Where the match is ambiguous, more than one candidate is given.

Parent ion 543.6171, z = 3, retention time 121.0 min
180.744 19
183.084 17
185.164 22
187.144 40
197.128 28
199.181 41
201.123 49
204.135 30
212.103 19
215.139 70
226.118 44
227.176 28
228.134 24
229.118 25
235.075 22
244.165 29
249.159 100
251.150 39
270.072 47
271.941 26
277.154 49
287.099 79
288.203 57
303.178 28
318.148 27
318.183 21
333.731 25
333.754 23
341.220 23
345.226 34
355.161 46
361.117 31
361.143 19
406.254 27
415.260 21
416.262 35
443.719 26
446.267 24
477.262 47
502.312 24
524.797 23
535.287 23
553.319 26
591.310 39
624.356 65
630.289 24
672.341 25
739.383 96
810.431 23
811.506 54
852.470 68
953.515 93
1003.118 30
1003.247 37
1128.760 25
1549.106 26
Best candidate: GNDLYLTIDAHLQR
Assignment confidence: 99%
Chemical formula: C71H113N21O23; Monoisotopic mass: 1627.8318 Da; Precursor error: -1.4 ppm; Explained intensity: 29%; Backbone bonds with an ion: 8 of 13; Order not fixed by the main ion series: G1-D3, L4-L6, Q13-R14
Fragment annotation:
mz,ion
303.178,y2
416.262,y3
553.319,y4
624.356,y5
739.383,y6
852.470,y7
953.515,y8
477.262,y8^2+
287.099,b3
524.797,y9-H2O^2+
270.072,b3-NH3

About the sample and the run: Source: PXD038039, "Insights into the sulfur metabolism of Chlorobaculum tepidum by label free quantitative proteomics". This one is from Chlorobaculum tepidum TLS. Recorded for this sample: material: whole cell lysate; time: 40 hours post incubation. Enzymatic digestion was performed using trypsin. The peptide ions were fragmented by HCD.